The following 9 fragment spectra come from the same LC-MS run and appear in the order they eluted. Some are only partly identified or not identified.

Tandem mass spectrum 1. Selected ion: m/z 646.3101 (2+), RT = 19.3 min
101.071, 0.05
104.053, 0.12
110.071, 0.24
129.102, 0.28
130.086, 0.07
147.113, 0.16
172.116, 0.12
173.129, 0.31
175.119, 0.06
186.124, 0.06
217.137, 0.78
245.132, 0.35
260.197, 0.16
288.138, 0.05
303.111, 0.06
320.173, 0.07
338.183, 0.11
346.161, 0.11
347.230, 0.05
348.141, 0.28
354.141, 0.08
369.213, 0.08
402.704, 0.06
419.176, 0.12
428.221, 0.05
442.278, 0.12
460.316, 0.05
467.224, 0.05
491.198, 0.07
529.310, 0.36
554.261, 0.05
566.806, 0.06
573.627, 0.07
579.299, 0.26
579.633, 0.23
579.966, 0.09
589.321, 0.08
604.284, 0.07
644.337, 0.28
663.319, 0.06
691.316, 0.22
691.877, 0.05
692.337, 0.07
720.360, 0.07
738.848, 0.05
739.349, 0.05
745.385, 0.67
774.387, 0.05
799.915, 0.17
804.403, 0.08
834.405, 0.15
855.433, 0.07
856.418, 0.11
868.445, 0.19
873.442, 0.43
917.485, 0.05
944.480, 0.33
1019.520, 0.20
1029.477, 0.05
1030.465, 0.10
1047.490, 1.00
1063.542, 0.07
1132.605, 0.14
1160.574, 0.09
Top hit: MLCAQTDSPVAR 0.90
From protein: MotA/TolQ/ExbB proton channel (Celly_2039, F0RDV0)
Fragment matches: 101.071 (Imm-Q) | 104.053 (Imm-M) | 175.119 (y1+) | 217.137 (a2+) | 245.132 (b2+) | 288.138 (internal-LCA) | 303.111 (internal-CAQ) | 348.141 (b3+) | 419.176 (b4+) | 428.221 (y8-H2O++) | 442.278 (y4+) | 529.310 (y5+) | 644.337 (y6+) | 745.385 (y7+) | 855.433 (y8-H2O+) | 856.418 (y8-NH3+) | 873.442 (y8+) | 944.480 (y9+) | 1029.477 (y10-H2O+) | 1030.465 (y10-NH3+) | 1047.490 (y10+) | 1160.574 (y11+)

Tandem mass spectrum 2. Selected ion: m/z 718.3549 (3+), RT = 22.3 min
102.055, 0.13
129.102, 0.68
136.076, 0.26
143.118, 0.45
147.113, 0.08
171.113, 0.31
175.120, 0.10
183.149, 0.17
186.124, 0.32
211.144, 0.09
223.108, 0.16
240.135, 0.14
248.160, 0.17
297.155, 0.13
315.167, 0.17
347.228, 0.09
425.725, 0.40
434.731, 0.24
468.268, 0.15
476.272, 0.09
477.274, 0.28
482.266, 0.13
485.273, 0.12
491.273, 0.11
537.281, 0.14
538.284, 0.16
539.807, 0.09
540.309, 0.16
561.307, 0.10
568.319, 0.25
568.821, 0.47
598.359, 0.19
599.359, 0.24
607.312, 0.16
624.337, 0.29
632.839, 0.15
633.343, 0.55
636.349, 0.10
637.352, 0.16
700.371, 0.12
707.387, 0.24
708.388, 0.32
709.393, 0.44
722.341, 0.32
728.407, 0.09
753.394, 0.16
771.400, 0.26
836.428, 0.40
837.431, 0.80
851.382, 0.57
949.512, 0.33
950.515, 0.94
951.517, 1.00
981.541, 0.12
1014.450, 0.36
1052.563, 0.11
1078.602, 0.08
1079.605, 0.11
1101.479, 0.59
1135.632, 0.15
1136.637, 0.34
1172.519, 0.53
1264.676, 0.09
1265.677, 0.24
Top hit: EKQKADAPIASYEDMQ[+0.9840]VTK 0.99
Formula: C92H149N23O34S; Theoretical neutral mass: 2152.0358 Da; From protein: DNA topoisomerase 1 (topA, F0RCB6)
Fragment matches: 102.055 (a1+) | 129.102 (y1-H2O+) | 136.076 (Imm-Y) | 147.113 (y1+) | 240.135 (b2-H2O+) | 248.160 (y2+) | 315.167 (internal-KAD) | 347.228 (y3+) | 425.725 (b8-H2O++) | 434.731 (b8++) | 476.272 (y4+) | 482.266 (b9-H2O++) | 491.273 (b9++) | 561.307 (b11-H2O++) | 607.312 (y5+) | 700.371 (b6+) | 722.341 (y6+) | 753.394 (b7-H2O+) | 771.400 (b7+) | 851.382 (y7+) | 981.541 (b9+) | 1014.450 (y8+) | 1052.563 (b10+) | 1101.479 (y9+) | 1172.519 (y10+)

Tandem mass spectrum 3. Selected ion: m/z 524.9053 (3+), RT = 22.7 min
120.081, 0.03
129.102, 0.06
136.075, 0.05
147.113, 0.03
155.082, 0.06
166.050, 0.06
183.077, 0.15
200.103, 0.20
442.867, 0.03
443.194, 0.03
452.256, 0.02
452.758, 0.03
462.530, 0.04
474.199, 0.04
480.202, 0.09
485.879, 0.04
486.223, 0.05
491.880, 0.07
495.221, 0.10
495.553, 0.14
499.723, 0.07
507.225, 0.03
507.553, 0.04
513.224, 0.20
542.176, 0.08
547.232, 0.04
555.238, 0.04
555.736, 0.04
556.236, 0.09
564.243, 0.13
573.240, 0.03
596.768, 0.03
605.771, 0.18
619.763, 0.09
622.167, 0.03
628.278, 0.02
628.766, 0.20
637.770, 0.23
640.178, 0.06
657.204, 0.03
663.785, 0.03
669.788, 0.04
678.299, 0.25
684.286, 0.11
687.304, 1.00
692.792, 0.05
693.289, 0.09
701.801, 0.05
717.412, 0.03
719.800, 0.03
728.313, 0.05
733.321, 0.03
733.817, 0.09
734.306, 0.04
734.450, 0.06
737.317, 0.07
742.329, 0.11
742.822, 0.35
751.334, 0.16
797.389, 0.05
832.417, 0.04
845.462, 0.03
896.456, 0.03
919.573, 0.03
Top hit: AQYVQGLRDQEEV plus a calcium ion in place of two protons (+37.947 Da), site not determined 0.90
From protein: Small ribosomal subunit protein bS21 (rpsU, F0RA40)
Fragment matches: 136.075 (Imm-Y) | 183.077 (b2-NH3+) | 200.103 (b2+) | 486.223 (y4-H2O+) | 547.232 (y9-H2O++) | 556.236 (y9++) | 596.768 (y10-H2O++) | 605.771 (y10++) | 640.178 (y5-NH3+) | 657.204 (y5+) | 663.785 (b11++) | 678.299 (y11-H2O++) | 687.304 (y11++) | 719.800 (b12-NH3++) | 728.313 (b12++) | 742.329 (y12-H2O++) | 742.822 (y12-NH3++) | 751.334 (y12++)

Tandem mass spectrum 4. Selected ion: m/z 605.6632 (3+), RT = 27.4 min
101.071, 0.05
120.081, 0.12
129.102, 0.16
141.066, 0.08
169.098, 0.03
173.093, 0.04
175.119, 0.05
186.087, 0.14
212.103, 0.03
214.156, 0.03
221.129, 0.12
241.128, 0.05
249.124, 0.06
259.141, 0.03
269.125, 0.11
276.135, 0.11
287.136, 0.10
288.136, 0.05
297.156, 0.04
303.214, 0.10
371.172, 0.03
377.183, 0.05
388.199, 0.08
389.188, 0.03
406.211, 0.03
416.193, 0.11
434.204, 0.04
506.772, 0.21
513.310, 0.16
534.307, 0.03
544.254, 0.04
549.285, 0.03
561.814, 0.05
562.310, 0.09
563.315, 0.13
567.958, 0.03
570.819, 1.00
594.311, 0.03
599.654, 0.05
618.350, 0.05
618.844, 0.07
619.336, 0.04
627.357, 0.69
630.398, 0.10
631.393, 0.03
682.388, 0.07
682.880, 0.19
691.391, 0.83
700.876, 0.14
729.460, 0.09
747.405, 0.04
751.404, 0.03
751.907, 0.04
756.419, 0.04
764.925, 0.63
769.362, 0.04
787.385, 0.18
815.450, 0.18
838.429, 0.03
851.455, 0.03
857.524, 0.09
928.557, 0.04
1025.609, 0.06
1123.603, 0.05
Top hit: GGATFQIPMQIRPDRK 0.90
Formula: C79H131N25O22S; Theoretical neutral mass: 1813.9621 Da; From protein: Small ribosomal subunit protein uS7 (rpsG, F0REY9)
Fragment matches: 101.071 (Imm-Q) | 120.081 (Imm-F) | 129.102 (y1-H2O+) | 173.093 (internal-AT) | 186.087 (b3+) | 221.129 (internal-TF-CO) | 249.124 (internal-TF) | 259.141 (a4+) | 269.125 (b4-H2O+) | 276.135 (internal-FQ) | 287.136 (b4+) | 303.214 (y2+) | 377.183 (internal-TFQ) | 406.211 (a5+) | 416.193 (b5-H2O+) | 434.204 (b5+) | 544.254 (b6-H2O+) | 561.814 (y9-H2O++) | 562.310 (y9-NH3++) | 570.819 (y9++) | 599.654 (parent-H2O+++) | 618.844 (y10-NH3++) | 627.357 (y10++) | 682.388 (y11-H2O++) | 682.880 (y11-NH3++) | 691.391 (y11++) | 756.419 (y12-NH3++) | 764.925 (y12++) | 815.450 (y13++) | 1123.603 (y9-NH3+)

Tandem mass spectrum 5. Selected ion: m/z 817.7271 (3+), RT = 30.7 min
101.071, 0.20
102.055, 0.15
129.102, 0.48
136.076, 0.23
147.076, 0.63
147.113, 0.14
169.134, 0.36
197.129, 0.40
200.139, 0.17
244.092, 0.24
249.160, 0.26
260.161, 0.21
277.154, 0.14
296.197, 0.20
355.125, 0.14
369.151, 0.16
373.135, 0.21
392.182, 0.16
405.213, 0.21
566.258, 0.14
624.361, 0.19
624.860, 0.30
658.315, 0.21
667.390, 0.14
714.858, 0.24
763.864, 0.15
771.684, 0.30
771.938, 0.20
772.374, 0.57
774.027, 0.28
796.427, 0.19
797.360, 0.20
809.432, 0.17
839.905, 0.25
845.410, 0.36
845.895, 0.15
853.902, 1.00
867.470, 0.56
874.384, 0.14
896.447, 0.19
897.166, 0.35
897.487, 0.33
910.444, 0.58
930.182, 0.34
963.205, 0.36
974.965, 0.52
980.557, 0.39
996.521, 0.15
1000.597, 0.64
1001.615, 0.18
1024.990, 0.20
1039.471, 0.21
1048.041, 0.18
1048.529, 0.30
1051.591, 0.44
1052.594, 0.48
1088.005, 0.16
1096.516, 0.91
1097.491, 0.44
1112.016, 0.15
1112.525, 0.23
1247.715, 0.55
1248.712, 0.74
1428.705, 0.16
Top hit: IYQMHSNKQNAIDYIEAGDIGA 0.99
Formula: C106H163N29O36S; Theoretical neutral mass: 2450.1536 Da; From protein: Elongation factor G (fusA, F0REZ0)
Fragment matches: 101.071 (Imm-Q) | 102.055 (Imm-E) | 136.076 (Imm-Y) | 147.076 (y2+) | 244.092 (internal-AGD) | 249.160 (a2+) | 260.161 (y3+) | 277.154 (b2+) | 373.135 (internal-EAGD) | 392.182 (internal-IDY) | 405.213 (b3+) | 658.315 (b11++) | 714.858 (b12++) | 763.864 (b13-NH3++) | 772.374 (b13++) | 853.902 (b14++) | 874.384 (b7+) | 910.444 (b15++) | 974.965 (b16++) | 1088.005 (y20++) | 1096.516 (b19++) | 1112.525 (b9-H2O+) | 1428.705 (b12+)

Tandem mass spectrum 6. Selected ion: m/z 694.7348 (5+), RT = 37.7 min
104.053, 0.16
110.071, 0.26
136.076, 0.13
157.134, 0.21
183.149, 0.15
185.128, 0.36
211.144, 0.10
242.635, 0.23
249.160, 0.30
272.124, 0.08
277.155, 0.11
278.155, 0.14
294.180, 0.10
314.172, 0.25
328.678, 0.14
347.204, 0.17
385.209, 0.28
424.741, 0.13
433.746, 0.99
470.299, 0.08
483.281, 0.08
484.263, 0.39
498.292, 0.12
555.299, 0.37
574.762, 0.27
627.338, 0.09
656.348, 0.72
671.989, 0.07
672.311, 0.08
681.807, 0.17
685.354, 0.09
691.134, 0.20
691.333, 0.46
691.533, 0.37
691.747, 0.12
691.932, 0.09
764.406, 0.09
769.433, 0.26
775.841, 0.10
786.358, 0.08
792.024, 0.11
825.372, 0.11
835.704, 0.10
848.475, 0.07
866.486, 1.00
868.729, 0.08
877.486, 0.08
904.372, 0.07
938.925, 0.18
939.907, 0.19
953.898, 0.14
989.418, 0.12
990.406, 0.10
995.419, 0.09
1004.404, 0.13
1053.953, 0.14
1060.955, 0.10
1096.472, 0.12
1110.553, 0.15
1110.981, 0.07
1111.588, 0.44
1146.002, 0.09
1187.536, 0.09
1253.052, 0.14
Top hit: LAEALEAPISDVDGMVIGGHSDTGMVPLTAHATR + a calcium ion in place of two protons (+37.947 Da) (site open) 0.40; else anything else 0.60
Fragment matches: 104.053 (Imm-M) | 110.071 (Imm-H) | 157.134 (a2+) | 183.149 (internal-PI-CO) | 185.128 (b2+) | 211.144 (internal-PI) | 242.635 (y4++) | 272.124 (internal-AEA) | 278.155 (y5++) | 314.172 (b3+) | 328.678 (y6++) | 347.204 (y3+) | 385.209 (b4+) | 424.741 (y8-H2O++) | 433.746 (y8++) | 470.299 (a5+) | 483.281 (y9++) | 484.263 (y4+) | 498.292 (b5+) | 555.299 (y5+) | 627.338 (b6+) | 656.348 (y6+) | 685.354 (y13++) | 691.134 (parent-H2O^5) | 691.333 (parent-NH3^5) | 691.533 (parent-NH3^5 isotope) | 769.433 (y7+) | 848.475 (y8-H2O+) | 866.486 (y8+) | 1187.536 (b24++) | 1253.052 (b25++)

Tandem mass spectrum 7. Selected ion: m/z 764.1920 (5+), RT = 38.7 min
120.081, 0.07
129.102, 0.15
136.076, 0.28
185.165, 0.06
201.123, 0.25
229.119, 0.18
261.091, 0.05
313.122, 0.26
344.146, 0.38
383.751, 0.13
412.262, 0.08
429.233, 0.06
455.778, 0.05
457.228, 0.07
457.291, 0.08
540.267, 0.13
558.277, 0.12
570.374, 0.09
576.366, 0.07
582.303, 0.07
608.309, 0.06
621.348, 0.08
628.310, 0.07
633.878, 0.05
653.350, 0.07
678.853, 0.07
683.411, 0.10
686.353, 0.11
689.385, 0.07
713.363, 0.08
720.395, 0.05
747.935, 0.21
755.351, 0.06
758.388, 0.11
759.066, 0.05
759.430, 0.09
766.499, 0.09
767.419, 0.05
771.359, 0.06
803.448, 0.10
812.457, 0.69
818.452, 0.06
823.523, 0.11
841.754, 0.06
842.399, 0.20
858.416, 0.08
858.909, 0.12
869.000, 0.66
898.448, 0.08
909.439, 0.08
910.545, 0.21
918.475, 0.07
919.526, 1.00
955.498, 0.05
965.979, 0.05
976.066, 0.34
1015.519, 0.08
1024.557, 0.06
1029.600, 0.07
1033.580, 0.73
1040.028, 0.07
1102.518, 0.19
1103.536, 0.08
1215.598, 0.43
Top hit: no peptide assigned

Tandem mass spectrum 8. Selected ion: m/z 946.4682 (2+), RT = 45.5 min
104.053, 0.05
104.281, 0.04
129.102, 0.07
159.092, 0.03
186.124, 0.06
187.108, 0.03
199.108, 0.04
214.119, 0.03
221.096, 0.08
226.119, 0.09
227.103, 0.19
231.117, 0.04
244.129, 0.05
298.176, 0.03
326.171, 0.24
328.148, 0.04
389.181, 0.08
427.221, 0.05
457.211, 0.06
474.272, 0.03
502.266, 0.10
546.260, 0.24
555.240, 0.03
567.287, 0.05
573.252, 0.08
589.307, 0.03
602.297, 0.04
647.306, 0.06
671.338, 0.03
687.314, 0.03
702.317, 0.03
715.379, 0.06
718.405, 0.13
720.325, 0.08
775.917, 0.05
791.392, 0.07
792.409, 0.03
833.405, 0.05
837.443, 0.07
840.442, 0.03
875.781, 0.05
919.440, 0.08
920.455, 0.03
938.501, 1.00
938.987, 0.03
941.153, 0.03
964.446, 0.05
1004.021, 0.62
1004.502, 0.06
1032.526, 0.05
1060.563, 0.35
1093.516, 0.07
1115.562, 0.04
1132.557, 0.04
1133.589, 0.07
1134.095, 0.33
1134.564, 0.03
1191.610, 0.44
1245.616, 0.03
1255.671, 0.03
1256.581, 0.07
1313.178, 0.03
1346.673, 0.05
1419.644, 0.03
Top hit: NVPQYISMAQLTPEVMA 0.85; else anything else 0.15
Formula: C83H134N20O26S2; Theoretical neutral mass: 1890.9220 Da; From protein: Elongation factor Ts (tsf, F0RC27)
Fragment matches: 104.053 (Imm-M) | 186.124 (a2+) | 214.119 (b2+) | 221.096 (y2+) | 546.260 (y5+) | 602.297 (b5+) | 647.306 (y6+) | 715.379 (b6+) | 1004.502 (b9+) | 1132.557 (b10+) | 1245.616 (b11+) | 1346.673 (b12+)

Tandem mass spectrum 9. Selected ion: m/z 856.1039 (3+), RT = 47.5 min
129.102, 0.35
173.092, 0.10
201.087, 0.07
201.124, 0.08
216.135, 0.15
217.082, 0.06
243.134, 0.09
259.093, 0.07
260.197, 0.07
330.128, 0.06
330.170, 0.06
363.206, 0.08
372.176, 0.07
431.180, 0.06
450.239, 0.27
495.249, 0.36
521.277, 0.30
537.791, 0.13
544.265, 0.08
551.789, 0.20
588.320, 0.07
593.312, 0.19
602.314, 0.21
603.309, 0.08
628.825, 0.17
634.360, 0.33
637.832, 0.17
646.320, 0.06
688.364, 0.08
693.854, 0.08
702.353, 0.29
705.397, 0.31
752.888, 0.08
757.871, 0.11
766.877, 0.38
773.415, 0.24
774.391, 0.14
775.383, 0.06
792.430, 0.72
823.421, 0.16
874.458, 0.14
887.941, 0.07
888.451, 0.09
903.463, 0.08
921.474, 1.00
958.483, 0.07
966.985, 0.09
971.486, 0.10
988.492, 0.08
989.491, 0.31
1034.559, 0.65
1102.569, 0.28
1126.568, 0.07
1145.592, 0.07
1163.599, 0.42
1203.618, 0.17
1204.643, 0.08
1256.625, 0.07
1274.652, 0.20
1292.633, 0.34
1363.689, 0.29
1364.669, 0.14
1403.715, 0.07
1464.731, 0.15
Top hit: SKSGKDAVTDITAEELESALASCLK 0.90
From protein: Twin-arginine translocation pathway signal (Celly_1668, F0RAT6)
Fragment matches: 129.102 (y1-H2O+) | 173.092 (internal-TA) | 201.087 (internal-AE) | 201.124 (internal-VT) | 216.135 (b2+) | 217.082 (internal-TD) | 243.134 (internal-EL) | 259.093 (internal-EE) | 260.197 (y2+) | 330.128 (internal-AEE) | 363.206 (y3+) | 372.176 (internal-EEL) | 431.180 (internal-TAEE) | 450.239 (y4+) | 495.249 (b10++) | 521.277 (y5+) | 551.789 (b11++) | 593.312 (b12-H2O++) | 602.314 (b12++) | 603.309 (b6+) | 628.825 (b13-H2O++) | 634.360 (y6+) | 637.832 (b13++) | 688.364 (y7-NH3+) | 702.353 (b14++) | 705.397 (y7+) | 757.871 (b15-H2O++) | 766.877 (b15++) | 773.415 (b8+) | 792.430 (y8+) | 823.421 (b16++) | 874.458 (b9+) | 887.941 (b17++) | 888.451 (y17-H2O++) | 903.463 (y9-H2O+) | 921.474 (y9+) | 966.985 (b19++) | 971.486 (b10-H2O+) | 989.491 (b10+) | 1034.559 (y10+) | 1102.569 (b11+) | 1145.592 (y11-H2O+) | 1163.599 (y11+) | 1203.618 (b12+) | 1274.652 (b13+) | 1292.633 (y12+) | 1363.689 (y13+) | 1403.715 (b14+) | 1464.731 (y14+)

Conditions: Species listed for the study: Cellulophaga lytica and Pseudosulfitobacter pseudonitzschiae. Cells harvested from RMAR agar plates, lysed in SDS/DTT buffer by sonication, digested using protein aggregation capture on microparticles; nano-LC (nLC1000) Orbitrap Exploris 480 data-dependent MS/MS, label-free quantification with MaxQuant. Sample conditions: material: cells from agar colonies; medium: RMAR agar (1.2% agar). Digest: trypsin. Instrument: Orbitrap Exploris 480; fragmentation: HCD.